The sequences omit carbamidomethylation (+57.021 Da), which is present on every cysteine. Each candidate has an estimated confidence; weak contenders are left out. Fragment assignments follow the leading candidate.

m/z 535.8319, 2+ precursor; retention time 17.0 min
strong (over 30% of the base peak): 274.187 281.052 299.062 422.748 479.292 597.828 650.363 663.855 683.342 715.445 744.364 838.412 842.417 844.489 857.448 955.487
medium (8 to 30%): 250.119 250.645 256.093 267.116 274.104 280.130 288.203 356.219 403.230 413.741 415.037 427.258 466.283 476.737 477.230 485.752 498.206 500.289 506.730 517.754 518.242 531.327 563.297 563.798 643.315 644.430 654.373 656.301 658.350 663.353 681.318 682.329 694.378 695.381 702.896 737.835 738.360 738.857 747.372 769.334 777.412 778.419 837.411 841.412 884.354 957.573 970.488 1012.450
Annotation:
* 274.187 = y2
* 356.219 = b3
* 403.230 = y3
* 413.741 = y7-H2O++
* 422.748 = y7++
* 427.258 = b4
* 479.292 = y8++
* 531.327 = y4
* 715.445 = y6
* 844.489 = y7
* 957.573 = y8
Proposed sequence: IIEAIKEVR
Confidence: 0.99
Close rivals: none close
Error: -0.3 ppm | Bonds covered: 7 of 8 | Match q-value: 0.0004 | Source protein: DNA-binding response regulator, LuxR family (MXAN_4072, Q1D523) | Protein positions: 126-134 | Protein's organism: Myxococcus xanthus

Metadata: Material from Myxococcus xanthus DK 1622 was analysed. Sample details: strain: DK1622 background; material: cells. Protease: trypsin. The spectra come from Orbitrap Exploris 480, and fragmentation was by HCD.